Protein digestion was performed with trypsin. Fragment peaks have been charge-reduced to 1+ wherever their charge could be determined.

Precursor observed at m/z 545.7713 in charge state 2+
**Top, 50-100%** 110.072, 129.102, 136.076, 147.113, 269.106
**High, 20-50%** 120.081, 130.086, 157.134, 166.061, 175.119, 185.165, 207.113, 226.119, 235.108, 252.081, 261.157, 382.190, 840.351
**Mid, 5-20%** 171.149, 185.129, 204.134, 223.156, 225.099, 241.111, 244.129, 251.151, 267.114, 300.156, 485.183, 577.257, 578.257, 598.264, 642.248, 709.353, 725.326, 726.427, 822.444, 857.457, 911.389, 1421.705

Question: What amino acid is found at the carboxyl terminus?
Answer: Lysine, written K.

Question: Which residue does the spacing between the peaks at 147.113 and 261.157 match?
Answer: It works out to 114.044, which fits asparagine (N) (residue mass 114.043).

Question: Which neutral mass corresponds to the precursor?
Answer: Evaluating 2 × (m/z − 1.00728) gives 1089.528 Da.

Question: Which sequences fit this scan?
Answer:
1. MHIFSDVNK (99%)

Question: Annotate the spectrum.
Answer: 147.113 = y1+, 261.157 = y2+, 709.353 = y6+, 822.444 = y7+, 269.106 = b2+, 382.190 = b3+, 129.102 = y1-H2O+, 130.086 = y1-NH3+, 244.129 = y2-NH3+, 241.111 = a2+, 110.072 = Imm-H, 120.081 = Imm-F

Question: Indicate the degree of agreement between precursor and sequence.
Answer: The m/z should be 545.7711 in theory, so the error is +0.3 ppm.